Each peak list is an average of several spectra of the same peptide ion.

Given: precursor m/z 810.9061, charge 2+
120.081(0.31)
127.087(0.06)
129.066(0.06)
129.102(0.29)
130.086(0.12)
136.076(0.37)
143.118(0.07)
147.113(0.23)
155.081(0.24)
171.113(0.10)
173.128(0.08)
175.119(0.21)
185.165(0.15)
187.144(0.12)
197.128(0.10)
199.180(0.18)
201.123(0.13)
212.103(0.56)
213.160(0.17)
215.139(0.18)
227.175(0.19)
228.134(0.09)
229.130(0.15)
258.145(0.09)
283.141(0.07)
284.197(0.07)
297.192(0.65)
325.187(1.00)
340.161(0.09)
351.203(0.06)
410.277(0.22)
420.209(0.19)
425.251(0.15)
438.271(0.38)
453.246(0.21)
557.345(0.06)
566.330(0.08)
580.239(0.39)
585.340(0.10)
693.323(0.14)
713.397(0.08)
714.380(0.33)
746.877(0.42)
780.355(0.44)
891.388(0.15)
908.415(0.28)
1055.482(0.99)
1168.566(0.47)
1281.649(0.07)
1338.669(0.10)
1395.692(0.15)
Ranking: {"GAPGGLIFQSIC[+57.0215]GSEK": "99%"}
Mods: carbamidomethylation on C12
Chemical formula: C70H113N19O23S
Calculated monoisotopic mass: 1619.7977 Da
Bond coverage: 12 of 15
Protein: Ethanolamine ammonia-lyase large subunit (eutB, P0AEJ6)
Order not shown by the fragments: G1-A2, G13-E15
Annotated peaks: 120.081 is Imm-F; 127.087 is internal PG-CO; 129.066 is b2; 129.102 is y1-H2O; 130.086 is y1-NH3; 143.118 is internal GL-CO; 147.113 is y1; 155.081 is internal PG; 171.113 is internal GL; 173.128 is internal SI-CO; 199.180 is internal LI-CO; 201.123 is internal SI; 212.103 is internal PGG; 227.175 is internal LI; 228.134 is internal GGL; 258.145 is y2-H2O; 283.141 is b4; 284.197 is internal GLI; 325.187 is internal PGGL; 340.161 is b5; 420.209 is y4; 425.251 is a6; 438.271 is internal PGGLI; 453.246 is b6; 566.330 is b7; 580.239 is y5; 585.340 is internal PGGLIF; 693.323 is y6; 713.397 is b8; 746.877 is y14^2; 780.355 is y7; 891.388 is y8-NH3; 908.415 is y8; 1055.482 is y9; 1168.566 is y10; 1281.649 is y11; 1338.669 is y12; 1395.692 is y13

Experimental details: The sample was prepared from Escherichia coli. Ion dissociation was performed by HCD.